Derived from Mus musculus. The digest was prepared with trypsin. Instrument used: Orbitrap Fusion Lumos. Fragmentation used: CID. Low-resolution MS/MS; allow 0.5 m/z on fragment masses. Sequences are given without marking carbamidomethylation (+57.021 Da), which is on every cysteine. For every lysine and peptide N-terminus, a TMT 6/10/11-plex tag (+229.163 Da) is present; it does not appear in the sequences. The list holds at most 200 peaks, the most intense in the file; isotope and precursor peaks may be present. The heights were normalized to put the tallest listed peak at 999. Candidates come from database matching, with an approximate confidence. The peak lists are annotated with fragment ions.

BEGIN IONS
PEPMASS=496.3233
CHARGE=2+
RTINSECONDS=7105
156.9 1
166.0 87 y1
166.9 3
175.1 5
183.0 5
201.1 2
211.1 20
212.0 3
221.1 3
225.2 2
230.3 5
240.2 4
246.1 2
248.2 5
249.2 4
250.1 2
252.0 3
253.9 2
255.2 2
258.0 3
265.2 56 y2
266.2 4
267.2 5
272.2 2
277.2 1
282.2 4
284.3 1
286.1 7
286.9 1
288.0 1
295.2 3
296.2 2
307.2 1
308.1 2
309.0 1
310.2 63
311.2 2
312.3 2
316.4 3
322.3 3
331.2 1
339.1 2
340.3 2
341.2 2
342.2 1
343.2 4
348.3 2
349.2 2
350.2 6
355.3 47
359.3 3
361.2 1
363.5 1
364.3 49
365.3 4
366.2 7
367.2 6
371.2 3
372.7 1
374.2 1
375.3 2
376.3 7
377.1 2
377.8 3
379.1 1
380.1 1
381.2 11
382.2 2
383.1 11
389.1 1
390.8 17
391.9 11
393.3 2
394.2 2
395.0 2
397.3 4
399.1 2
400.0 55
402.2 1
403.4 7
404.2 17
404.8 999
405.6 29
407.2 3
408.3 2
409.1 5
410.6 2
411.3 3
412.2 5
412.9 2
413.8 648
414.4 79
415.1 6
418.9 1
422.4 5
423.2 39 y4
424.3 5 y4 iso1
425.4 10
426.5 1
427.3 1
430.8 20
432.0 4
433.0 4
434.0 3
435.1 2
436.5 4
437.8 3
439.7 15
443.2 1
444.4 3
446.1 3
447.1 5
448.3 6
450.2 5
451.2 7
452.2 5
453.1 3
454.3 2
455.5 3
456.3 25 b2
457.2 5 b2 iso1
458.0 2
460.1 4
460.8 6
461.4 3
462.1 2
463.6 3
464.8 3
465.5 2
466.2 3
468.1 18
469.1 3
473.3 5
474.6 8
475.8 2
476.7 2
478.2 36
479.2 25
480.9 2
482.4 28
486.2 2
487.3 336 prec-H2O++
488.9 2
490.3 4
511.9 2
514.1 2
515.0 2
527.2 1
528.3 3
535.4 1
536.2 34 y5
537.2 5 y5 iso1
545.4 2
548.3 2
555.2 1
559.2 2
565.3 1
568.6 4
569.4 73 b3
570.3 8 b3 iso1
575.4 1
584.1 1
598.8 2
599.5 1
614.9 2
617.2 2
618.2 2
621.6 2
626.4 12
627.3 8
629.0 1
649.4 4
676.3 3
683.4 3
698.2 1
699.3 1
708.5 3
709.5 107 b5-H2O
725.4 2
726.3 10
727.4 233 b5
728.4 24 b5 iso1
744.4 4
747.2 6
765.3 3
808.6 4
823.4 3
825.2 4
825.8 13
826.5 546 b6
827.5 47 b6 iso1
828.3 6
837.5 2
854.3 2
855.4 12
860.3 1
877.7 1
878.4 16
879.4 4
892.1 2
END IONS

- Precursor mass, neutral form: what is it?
  The m/z less the proton mass (1.00728), all multiplied by 2, is 990.632 Da.

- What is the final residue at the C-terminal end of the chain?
  Phenylalanine, symbol F.

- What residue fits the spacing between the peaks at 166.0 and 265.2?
  Taking the difference yields 99.2, in agreement with valine (V), residue mass 99.1.

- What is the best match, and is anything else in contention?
  LLIGTVF
Probability correct: 95%

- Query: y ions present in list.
  y1, y2, y4 and y5.

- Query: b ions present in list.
  b2, b3, b5 and b6.